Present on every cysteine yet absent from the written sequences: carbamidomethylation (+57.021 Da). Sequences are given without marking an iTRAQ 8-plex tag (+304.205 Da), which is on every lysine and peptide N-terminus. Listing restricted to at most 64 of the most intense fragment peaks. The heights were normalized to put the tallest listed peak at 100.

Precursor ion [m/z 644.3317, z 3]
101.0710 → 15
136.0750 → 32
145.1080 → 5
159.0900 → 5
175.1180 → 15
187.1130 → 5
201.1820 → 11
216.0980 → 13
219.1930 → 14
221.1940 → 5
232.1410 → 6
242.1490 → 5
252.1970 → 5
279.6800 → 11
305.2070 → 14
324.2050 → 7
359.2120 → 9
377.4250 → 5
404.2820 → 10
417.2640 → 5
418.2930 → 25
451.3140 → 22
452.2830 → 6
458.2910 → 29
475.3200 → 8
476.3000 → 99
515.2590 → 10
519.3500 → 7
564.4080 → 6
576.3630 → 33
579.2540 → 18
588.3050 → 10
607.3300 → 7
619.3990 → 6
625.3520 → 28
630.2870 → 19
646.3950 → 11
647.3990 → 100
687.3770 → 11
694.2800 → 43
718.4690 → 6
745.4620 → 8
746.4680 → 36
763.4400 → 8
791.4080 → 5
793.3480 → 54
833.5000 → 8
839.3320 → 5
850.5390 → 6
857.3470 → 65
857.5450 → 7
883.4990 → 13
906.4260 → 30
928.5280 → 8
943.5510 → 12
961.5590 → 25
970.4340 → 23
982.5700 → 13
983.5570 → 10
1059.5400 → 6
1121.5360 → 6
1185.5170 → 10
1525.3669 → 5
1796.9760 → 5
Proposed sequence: LTGAVSQLYDEM[+15.9949]AGR
Posterior probability: 99%
PTMs: oxidation on M12
Molecular formula: C75[13C]7H135N22[15N]O28S
Calculated monoisotopic mass: 1929.9773 Da
Share of listed intensity explained: 56%
Cleavages seen: 12 of 14
Protein: 60S ribosomal protein L18a (PTTT1_LOCUS14136, A0A8J9T2G5)
Residues: 102-116
Protein's organism: Phaeodactylum tricornutum
Residues whose order the peaks leave open: E11-A13
Assignments: y1 (175.1180), y2 (232.1410), y5 (579.2540), y6 (694.2800), y7 (857.3470), y8 (970.4340), y10 (1185.5170), b1 (418.2930), b2 (519.3500), b3 (576.3630), b4 (647.3990), b5 (746.4680), b6 (833.5000), b7 (961.5590), y5-CH4SO (515.2590), y7-CH4SO (793.3480), y7-H2O (839.3320), y8-CH4SO (906.4260), b7-H2O (943.5510), a5 (718.4690), int. SQ (216.0980), int. QL (242.1490), Imm-Q (101.0710), Imm-Y (136.0750)

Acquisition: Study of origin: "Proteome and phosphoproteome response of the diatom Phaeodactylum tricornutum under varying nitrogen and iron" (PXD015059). The sample material stems from Phaeodactylum tricornutum. Sample conditions: material: cells. Proteolysis: trypsin. Spectra were acquired on LTQ Orbitrap Velos.